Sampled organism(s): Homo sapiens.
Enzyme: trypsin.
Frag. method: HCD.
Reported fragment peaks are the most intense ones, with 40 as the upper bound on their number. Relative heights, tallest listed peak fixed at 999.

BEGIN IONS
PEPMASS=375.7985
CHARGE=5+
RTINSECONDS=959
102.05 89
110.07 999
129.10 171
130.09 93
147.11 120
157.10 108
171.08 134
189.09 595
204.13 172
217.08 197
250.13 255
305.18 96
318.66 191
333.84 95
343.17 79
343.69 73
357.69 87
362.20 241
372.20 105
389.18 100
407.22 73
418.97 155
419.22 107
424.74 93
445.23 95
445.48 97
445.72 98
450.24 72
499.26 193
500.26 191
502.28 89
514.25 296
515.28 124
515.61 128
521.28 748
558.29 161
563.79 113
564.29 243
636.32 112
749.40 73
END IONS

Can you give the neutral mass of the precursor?
Neutral mass: 1873.956 Da; formula: (m/z − 1.00728) × 5.

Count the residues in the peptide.
The peptide is 17 residues long.

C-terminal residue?
K, that is, lysine.

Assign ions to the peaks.
mz,ion
147.11,y1
204.13,y2
305.18,y3
362.20,y4
499.26,y5
250.13,y5^2
636.32,y6
318.66,y6^2
749.40,y7
424.74,y8^2
502.28,y13^3
521.28,y14^3
564.29,y15^3
389.18,b7^2
445.72,b8^2
514.25,b9^2
343.17,b9^3
563.79,b10^2
129.10,y1-H2O
130.09,y1-NH3
157.10,a2
372.20,precursor-H2O^5
189.09,int. SE-CO
217.08,int. SE
445.23,int. LHHG
102.05,E immonium
110.07,H immonium

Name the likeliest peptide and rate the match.
PSEGSYRIHVLHHGTGK - very strong

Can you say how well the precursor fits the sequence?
+0.7 ppm, based on a calculated m/z of 375.7982.

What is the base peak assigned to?
Assignment for m/z 110.07: H immonium, i.e. the immonium ion of histidine.

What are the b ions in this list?
b7, b8, b9 and b10.